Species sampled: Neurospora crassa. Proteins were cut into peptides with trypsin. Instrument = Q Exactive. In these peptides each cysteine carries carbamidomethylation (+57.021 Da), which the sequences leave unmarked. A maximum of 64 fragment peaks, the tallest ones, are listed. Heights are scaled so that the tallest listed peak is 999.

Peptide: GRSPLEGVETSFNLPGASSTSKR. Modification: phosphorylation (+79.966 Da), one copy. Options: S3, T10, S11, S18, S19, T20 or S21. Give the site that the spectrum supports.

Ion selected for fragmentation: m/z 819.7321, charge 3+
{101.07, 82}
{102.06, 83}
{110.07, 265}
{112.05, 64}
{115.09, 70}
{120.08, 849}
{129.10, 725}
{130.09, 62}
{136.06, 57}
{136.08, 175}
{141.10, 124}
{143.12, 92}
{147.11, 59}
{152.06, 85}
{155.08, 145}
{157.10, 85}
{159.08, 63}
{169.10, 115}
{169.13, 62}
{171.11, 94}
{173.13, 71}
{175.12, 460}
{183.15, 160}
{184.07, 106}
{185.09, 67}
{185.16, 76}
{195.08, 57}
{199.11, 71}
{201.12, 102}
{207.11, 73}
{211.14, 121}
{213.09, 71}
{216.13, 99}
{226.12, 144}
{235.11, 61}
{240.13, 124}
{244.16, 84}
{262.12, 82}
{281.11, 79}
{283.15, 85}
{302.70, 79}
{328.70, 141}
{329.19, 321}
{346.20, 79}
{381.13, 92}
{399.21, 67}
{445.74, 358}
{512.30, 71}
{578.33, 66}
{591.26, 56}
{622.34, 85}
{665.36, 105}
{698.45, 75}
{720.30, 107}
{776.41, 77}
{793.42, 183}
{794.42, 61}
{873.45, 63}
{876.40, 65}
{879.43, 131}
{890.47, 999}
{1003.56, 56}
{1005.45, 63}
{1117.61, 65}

Result: site S3, GRS[+79.9663]PLEGVETSFNLPGASSTSKR. On the basis of b3 at 381.13, b6 at 720.30 and b8 at 876.40, the site that fits is S3, not T10. b3 at 381.13, b6 at 720.30 and b8 at 876.40 will fit S3 but will not fit S11. S3 accounts for y9^2 at 445.74, y8 at 793.42 and y9 at 890.47, which S18 cannot do.

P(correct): 99%
Identified fragments:
m/z 102.06: imm E
m/z 120.08: imm F
m/z 129.10: int GV-28
m/z 155.08: int PG
m/z 157.10: int GV
m/z 159.08: int AS
m/z 175.12: y1
m/z 183.15: int PL-28
m/z 207.11: int SF-28
m/z 211.14: int PL
m/z 216.13: int SK
m/z 226.12: int PGA
m/z 235.11: int SF
m/z 262.12: int FN
m/z 283.15: b3-98
m/z 381.13: b3
m/z 445.74: y9^2
m/z 578.33: y5
m/z 591.26: b5
m/z 622.34: b6-98
m/z 665.36: y6
m/z 720.30: b6
m/z 793.42: y8
m/z 873.45: y9-17
m/z 876.40: b8
m/z 890.47: y9
m/z 1003.56: y10
m/z 1005.45: b9
m/z 1117.61: y11